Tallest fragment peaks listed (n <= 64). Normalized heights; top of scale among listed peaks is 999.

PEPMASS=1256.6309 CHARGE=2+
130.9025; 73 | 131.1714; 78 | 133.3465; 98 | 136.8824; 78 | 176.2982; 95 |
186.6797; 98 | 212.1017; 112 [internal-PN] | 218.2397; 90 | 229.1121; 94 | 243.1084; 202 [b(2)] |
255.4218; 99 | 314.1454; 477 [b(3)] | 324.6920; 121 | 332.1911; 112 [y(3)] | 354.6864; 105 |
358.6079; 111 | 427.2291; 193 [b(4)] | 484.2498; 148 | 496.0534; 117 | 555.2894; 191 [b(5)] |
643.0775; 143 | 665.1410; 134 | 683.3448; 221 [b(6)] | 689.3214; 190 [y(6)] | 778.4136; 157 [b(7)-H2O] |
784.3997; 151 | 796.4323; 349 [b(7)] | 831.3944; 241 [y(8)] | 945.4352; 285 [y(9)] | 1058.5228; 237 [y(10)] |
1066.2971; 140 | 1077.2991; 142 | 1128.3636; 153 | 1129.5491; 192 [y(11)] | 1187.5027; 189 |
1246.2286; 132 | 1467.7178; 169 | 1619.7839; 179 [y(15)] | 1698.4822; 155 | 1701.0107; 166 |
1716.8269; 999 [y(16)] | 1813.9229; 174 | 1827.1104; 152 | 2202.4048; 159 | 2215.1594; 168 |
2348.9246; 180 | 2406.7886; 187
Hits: {"NQALQQLPNFQTALNAANNEANK": "99%"}
PTMs: none; Monoisotopic mass: 2511.2466 Da; Error: +0.3 ppm; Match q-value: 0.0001; Residues whose order the peaks leave open: N1-Q2, N9-T12, N18-E20, A21-K23

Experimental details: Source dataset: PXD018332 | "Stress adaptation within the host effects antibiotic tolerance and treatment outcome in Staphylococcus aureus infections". The sample is from Staphylococcus aureus. Recorded for this sample: extract: insoluble protein fraction, trypsin digest. Digestion: trypsin. The instrument in this experiment was Q Exactive.